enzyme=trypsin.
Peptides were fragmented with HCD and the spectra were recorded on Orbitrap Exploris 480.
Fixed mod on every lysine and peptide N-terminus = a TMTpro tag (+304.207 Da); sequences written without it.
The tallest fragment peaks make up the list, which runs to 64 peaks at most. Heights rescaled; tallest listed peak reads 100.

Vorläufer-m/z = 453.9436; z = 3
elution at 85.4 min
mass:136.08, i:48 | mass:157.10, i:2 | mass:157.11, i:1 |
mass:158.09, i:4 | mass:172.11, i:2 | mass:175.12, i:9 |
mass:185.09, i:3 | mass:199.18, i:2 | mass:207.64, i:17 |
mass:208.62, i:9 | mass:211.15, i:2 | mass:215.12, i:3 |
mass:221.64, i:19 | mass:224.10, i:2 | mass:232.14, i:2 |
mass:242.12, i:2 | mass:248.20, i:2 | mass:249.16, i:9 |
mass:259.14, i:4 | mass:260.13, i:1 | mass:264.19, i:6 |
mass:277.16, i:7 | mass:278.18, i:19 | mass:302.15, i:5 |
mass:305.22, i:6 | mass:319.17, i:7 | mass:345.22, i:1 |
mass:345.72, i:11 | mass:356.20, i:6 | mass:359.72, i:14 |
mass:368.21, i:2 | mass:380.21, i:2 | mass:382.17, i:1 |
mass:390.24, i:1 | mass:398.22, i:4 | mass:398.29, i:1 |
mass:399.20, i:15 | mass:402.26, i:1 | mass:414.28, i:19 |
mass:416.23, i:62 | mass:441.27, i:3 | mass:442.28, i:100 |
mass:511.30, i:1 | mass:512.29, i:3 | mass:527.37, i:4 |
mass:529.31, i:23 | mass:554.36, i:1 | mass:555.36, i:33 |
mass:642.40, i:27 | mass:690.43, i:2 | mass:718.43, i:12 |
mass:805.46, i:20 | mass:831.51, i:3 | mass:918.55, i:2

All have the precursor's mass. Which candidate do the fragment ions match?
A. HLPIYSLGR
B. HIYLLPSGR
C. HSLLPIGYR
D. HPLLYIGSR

B fits best.

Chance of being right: 0.99
What each peak is:
Imm-Y 136.08
int PS-CO 157.10
y1-H2O 157.11
y1-NH3 158.09
y1 175.12
int PS 185.09
y4++ 208.62
int LP 211.15
y2-NH3 215.12
b1++ 221.64
int PSG-H2O 224.10
y2 232.14
int PSG 242.12
int IY-CO 249.16
int IY 277.16
b2++ 278.18
y3-NH3 302.15
cleaved tag 305.22
y3 319.17
b3++ 359.72
int IYL 390.24
y4-H2O 398.22
y4-NH3 399.20
a1 414.28
y4 416.23
b1 442.28
y5-H2O 511.30
y5-NH3 512.29
a2 527.37
y5 529.31
b2 555.36
y6 642.40
a3 690.43
b3 718.43
y7 805.46
b4 831.51
y8 918.55